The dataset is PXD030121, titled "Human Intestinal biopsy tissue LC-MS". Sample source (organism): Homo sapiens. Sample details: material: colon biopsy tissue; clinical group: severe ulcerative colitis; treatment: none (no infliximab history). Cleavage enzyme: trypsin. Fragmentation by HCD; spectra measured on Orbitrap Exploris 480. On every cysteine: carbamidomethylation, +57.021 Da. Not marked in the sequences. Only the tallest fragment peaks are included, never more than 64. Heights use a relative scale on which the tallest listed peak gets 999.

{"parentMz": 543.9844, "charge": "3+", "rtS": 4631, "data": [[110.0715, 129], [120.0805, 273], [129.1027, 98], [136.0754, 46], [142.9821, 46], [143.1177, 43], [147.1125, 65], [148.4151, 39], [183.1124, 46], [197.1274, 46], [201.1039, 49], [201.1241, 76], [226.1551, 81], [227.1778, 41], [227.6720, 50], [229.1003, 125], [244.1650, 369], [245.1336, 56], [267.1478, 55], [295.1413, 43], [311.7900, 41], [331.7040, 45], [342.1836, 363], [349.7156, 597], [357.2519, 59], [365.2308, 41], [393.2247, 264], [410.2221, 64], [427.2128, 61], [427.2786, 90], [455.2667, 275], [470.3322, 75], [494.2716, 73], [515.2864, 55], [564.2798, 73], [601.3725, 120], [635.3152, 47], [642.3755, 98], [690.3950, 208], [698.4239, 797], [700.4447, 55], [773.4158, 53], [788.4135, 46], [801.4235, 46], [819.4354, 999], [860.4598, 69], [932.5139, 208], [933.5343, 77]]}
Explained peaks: [(110.07, "immonium H"), (129.10, "y(1)-H2O"), (147.11, "y(1)"), (183.11, "int SL-H2O"), (201.10, "int PM-CO"), (201.12, "int SL"), (226.16, "y(2)-H2O"), (229.10, "int PM"), (244.17, "y(2)"), (245.13, "int ML"), (342.18, "int IPM"), (349.72, "y(6)++"), (357.25, "y(3)"), (365.23, "a(4)"), (393.22, "b(4)"), (410.22, "b(8)++"), (455.27, "int IPML"), (470.33, "y(4)"), (515.29, "b(10)++"), (601.37, "y(5)"), (690.40, "b(7)"), (698.42, "y(6)"), (801.42, "b(8)-H2O"), (819.44, "b(8)"), (932.51, "b(9)")]
Top hit: AAIHPSLEIPMLIPK
Reliability: very high, 99%
Mods: none
Cleavages seen: 9 of 14
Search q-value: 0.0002
Protein: Phosphoribosyl pyrophosphate synthase-associated protein 2 (PRPSAP2, O60256)
Residues: 235-249
Species: Homo sapiens
Order not shown by the fragments: A1-H4, P5-L7